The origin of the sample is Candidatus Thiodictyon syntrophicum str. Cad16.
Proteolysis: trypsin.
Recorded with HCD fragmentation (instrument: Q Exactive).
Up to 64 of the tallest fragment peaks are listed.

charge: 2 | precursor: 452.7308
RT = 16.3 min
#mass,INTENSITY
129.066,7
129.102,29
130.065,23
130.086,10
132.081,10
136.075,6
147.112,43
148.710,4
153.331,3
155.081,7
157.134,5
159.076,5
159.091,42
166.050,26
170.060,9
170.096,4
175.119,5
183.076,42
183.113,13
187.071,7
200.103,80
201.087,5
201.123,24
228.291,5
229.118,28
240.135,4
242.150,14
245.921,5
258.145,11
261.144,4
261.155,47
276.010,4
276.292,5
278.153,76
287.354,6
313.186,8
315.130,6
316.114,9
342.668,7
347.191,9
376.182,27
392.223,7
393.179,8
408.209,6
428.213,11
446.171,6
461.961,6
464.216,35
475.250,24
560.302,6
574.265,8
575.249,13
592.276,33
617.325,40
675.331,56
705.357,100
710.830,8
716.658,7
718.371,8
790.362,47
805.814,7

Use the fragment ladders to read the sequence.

The uncharged mass of the precursor at m/z 452.7308 (2+) is 903.447 Da.

Take water plus a proton (19.018) as the start and read the y series from the C-terminus:
y1 147.112: +128.094 = K
y2 278.153: +131.041 = M
y3 393.179: +115.026 = D
y4 464.216: +71.037 = A
y5 592.276: +128.060 = Q
y6 705.357: +113.081 = L/I
The last y ion falls 199.10 short of MH+, which corresponds to perhaps A + Q (order unknown)

b series (read from the N-terminus; start 1.007, a proton):
b2 200.103: +199.096 = perhaps A + Q (order unknown)
b3 313.186: +113.083 = L/I

Sequence with mass gaps: <gap 199.096>LQADMK. L = Leu or Ile.

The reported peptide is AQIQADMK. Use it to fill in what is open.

- AQ: calculated 199.096, observed 199.096
Total: 903.448 Da calculated, 903.447 Da from the precursor.

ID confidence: 99%
Fragment matches: {"y1-18": 129.102, "y1-17": 130.086, "y1": 147.112, "int AD-28": 159.076, "b2-17": 183.076, "int AD": 187.071, "b2": 200.103, "int QI": 242.150, "y2": 278.153, "b3": 313.186, "int QAD": 315.130, "y3": 393.179, "y7-18^2": 408.209, "int IQAD": 428.213, "int QADM": 446.171, "y4": 464.216, "y5-18": 574.265, "y5-17": 575.249, "y5": 592.276, "y6": 705.357}